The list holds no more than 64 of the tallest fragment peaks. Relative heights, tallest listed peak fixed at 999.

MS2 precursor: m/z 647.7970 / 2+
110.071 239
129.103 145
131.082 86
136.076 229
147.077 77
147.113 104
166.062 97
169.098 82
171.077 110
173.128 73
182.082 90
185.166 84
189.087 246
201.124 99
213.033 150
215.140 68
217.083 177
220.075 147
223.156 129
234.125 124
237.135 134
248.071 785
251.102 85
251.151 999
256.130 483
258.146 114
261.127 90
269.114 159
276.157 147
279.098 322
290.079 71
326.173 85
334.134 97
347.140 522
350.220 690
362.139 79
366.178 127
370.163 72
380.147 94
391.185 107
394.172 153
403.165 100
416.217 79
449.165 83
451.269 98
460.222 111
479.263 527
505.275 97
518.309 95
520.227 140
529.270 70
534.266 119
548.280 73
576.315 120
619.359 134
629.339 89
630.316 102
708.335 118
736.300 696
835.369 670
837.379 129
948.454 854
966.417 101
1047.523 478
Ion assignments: 129.103 y1-H2O | 147.113 y1 | 220.075 a2 | 248.071 b2 | 258.146 y2-H2O | 276.157 y2 | 347.140 b3 | 391.185 y3 | 460.222 b4 | 520.227 y4 | 736.300 y6 | 835.369 y7 | 948.454 y8 | 1047.523 y9
ID: SC[Carbamidomethyl]VLVSEEDEK 99%
Backbone bonds with an ion: 8 of 10; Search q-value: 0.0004; Protein match: Fructose-1,6-bisphosphatase 1 (fbp1b, Q7T337); Taxon: Danio rerio; Precursor neutral mass: 1293.579 Da; Stretches of unproven order: S1-C2, S6-E7

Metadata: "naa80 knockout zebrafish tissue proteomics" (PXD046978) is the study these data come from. Biological source: Danio rerio. The sample: material: gut; genotype: wild type. For digestion, trypsin was used. Fragmentation: HCD; instrument: Orbitrap Exploris 480.